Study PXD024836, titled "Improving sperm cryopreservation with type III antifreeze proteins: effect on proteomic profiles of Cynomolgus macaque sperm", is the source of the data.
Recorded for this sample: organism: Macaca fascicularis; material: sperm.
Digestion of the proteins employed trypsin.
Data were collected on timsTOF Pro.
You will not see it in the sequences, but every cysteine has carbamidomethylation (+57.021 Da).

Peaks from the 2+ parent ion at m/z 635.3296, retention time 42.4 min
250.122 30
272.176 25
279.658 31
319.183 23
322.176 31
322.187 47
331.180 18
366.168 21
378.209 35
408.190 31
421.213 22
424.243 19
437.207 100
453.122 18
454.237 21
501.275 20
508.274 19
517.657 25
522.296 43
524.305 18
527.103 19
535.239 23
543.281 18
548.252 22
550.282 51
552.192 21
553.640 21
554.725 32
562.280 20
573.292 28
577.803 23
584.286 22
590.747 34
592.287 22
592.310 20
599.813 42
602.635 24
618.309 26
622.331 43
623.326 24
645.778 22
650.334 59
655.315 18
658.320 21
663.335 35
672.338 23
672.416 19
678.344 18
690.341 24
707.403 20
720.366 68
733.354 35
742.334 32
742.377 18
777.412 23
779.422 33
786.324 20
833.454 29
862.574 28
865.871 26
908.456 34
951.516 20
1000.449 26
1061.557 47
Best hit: AHLDIAGVMTNK (firm, 99%)
Monoisotopic mass: 1268.6547 Da
Bond coverage: 9 of 11
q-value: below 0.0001
Precursor neutral mass: 1268.645 Da
Specificity: one end was not made by the enzyme
Residues the ladder does not order: A6-G7, T10-N11
Peak labels: 437.21: b4+, 720.37: y7+, 322.19: b3+, 1061.56: y10+, 599.81: y11++, 908.46: b9+, 833.45: y8+, 777.41: b8+, 562.28: b11++, 592.31: y5+, 678.34: b7+